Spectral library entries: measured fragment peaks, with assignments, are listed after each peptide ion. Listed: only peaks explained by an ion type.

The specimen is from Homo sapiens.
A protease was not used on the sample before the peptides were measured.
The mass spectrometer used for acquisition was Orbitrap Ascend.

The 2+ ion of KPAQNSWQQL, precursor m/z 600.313
132.10(5) <y1>
159.09(12) <immonium W>
226.16(8) <b2>
242.15(32) <y2-H2O>
243.11(4) <internal QN>
243.13(25) <y2-NH3>
260.16(11) <y2>
370.21(7) <y3-H2O>
371.19(6) <y3-NH3>
406.71(9) <b7++>
408.22(6) <b4-NH3>
411.20(4) <internal PAQN>
425.25(4) <b4>
461.73(4) <b8-H2O++>
462.22(5) <b8-NH3++>
526.25(6) <b9-NH3++>
539.29(4) <b5>
591.80(5) <precursor-NH3++>
626.33(17) <b6>
794.39(9) <b7-H2O>
795.38(8) <b7-NH3>
812.41(53) <b7>
922.45(5) <b8-H2O>
923.44(9) <b8-NH3>
940.47(100) <b8>
1051.50(4) <b9-NH3>
1068.53(27) <b9>
How sure: 99%